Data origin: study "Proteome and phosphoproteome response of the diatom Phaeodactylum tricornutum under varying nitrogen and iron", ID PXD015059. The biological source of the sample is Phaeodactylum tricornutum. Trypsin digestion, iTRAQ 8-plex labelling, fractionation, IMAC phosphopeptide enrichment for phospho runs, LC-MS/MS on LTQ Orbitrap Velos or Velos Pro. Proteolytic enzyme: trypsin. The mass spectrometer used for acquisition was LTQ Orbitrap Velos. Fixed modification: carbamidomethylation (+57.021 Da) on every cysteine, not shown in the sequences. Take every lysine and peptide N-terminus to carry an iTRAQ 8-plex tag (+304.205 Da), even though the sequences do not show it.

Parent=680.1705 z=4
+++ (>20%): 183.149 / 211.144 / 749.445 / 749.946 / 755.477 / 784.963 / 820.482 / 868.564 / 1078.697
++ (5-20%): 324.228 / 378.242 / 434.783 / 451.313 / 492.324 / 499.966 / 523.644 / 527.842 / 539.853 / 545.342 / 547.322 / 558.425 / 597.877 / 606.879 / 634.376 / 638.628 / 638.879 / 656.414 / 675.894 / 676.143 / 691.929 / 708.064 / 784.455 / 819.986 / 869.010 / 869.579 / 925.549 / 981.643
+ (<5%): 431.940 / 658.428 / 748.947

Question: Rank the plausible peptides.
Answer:
#1 KFVAGTVADAAPILPISAVLR - 99%

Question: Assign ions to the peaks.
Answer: 183.149 [int. PI-CO], 211.144 [int. PI], 324.228 [int. PIL], 378.242 [y7^2], 434.783 [y8^2], 492.324 [b3^2], 527.842 [b4^2], 539.853 [y10^2], 545.342 [y5], 597.877 [b6-H2O^2], 606.879 [b6^2], 656.414 [b7^2], 658.428 [y6], 691.929 [b8^2], 749.445 [b9^2], 749.946 [b9^2 isotope], 755.477 [y7], 784.963 [b10^2], 820.482 [b11^2], 868.564 [y8], 869.010 [b12^2], 925.549 [b13^2], 981.643 [y9], 1078.697 [y10]